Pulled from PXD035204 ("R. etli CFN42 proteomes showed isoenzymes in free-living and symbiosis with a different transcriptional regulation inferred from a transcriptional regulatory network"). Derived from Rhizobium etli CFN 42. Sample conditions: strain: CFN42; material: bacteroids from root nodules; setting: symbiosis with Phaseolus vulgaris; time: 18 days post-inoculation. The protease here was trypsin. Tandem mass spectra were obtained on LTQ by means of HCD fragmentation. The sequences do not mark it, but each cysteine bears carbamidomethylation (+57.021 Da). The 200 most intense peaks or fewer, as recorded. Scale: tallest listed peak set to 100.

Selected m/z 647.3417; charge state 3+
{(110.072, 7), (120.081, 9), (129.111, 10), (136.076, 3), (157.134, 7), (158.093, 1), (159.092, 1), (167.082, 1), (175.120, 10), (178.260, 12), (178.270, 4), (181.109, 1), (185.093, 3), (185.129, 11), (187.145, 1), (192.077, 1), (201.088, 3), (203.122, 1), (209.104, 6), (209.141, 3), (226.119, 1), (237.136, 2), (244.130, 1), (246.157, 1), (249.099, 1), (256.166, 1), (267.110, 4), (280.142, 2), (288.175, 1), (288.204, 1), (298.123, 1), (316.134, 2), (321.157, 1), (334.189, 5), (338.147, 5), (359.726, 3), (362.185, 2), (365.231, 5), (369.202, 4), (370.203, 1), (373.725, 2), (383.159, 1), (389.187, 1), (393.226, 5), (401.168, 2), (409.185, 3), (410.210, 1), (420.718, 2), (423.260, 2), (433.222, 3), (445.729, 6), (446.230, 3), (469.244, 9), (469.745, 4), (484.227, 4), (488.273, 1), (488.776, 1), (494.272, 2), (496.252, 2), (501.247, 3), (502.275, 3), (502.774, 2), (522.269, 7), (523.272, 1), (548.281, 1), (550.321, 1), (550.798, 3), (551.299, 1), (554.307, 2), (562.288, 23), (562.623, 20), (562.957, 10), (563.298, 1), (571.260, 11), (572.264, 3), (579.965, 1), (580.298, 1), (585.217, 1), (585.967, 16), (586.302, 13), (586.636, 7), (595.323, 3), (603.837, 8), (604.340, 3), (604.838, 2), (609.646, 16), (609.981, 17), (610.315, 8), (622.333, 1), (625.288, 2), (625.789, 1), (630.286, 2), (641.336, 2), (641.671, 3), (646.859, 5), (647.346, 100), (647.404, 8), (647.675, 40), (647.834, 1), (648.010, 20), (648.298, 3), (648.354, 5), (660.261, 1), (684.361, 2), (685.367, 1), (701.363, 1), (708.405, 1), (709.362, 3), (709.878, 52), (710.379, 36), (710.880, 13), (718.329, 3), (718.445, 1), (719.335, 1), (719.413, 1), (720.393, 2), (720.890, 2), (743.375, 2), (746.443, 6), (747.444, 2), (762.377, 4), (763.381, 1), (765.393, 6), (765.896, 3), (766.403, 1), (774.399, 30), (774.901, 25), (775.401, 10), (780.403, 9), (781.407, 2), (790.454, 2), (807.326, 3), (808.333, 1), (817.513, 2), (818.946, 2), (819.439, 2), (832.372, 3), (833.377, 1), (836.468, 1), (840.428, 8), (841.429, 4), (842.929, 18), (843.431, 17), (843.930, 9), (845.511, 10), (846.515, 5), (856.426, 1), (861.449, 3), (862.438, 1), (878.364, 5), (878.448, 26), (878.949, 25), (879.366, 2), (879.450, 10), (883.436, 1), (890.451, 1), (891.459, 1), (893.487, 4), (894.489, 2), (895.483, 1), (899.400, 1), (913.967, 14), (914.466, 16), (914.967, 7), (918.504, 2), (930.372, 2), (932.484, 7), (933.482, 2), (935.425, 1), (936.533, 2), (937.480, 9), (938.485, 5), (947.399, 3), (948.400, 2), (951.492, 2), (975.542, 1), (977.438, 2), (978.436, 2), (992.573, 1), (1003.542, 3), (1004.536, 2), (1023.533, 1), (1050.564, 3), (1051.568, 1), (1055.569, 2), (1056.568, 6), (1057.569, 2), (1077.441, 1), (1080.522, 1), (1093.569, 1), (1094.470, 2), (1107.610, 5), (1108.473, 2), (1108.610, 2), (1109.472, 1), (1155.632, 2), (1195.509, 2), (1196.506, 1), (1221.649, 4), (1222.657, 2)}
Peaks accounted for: {"175.12": "y1 +R", "501.25": "y3 +YY", "630.29": "y4 +E", "743.38": "y5 +L", "840.43": "y6 +P", "420.72": "y6^2", "937.48": "y7 +P", "469.24": "y7^2", "1050.56": "y8 +L", "603.84": "y9^2 +R", "709.88": "y11^2 +PD", "774.40": "y12^2 +E", "842.93": "y13^2 +H", "562.29": "y13^3", "878.45": "y14^2 +A", "585.97": "y14^3", "913.97": "y15^2 +A", "609.65": "y15^3", "185.13": "b2 +IA", "256.17": "b3 +A", "393.23": "b4 +H", "522.27": "b5 +E", "890.45": "b8 +PDR", "445.73": "b8^2", "1003.54": "b9 +L", "502.28": "b9^2", "550.80": "b10^2 +P", "720.39": "b13^2 +PLE", "158.09": "y1-NH3", "321.16": "y2-NH3", "595.32": "y9-NH3^2", "701.36": "y11-NH3^2", "765.39": "y12-H2O^2", "157.13": "a2", "365.23": "a4", "494.27": "a5", "975.54": "a9", "641.34": "precursor-H2O^3", "641.67": "precursor-NH3^3", "181.11": "internal AH-CO", "209.10": "internal AH", "249.10": "internal HE-H2O", "267.11": "internal HE", "280.14": "internal AAH", "338.15": "internal AHE", "409.19": "internal AAHE", "110.07": "Imm-H", "136.08": "Imm-Y", "446.23": "b8^2 M+1", "469.75": "y7^2 M+1", "502.77": "b9^2 M+1", "523.27": "b5 M+1", "551.30": "b10^2 M+1", "562.62": "y13^3 M+1", "562.96": "y13^3 M+2", "586.30": "y14^3 M+1", "586.64": "y14^3 M+2", "604.34": "y9^2 M+1", "604.84": "y9^2 M+2", "609.98": "y15^3 M+1", "610.32": "y15^3 M+2", "710.38": "y11^2 M+1", "710.88": "y11^2 M+2", "720.89": "b13^2 M+1", "765.90": "y12-H2O^2 M+1", "766.40": "y12-H2O^2 M+2", "774.90": "y12^2 M+1", "775.40": "y12^2 M+2", "841.43": "y6 M+1", "843.43": "y13^2 M+1", "843.93": "y13^2 M+2", "878.95": "y14^2 M+1", "879.45": "y14^2 M+2", "891.46": "b8 M+1", "914.47": "y15^2 M+1", "914.97": "y15^2 M+2", "938.49": "y7 M+1", "1051.57": "y8 M+1"}
Likeliest peptide: IAAHEPDRLPPLEYYR, probability 0.99
Mods: none | Chemical formula: C89H134N24O25 | Monoisotopic mass: 1938.9952 Da | Explained intensity: 58% | Bond coverage: 13 of 15 | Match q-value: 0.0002 | Species: Rhizobium etli | Neutral mass: 1939.003 Da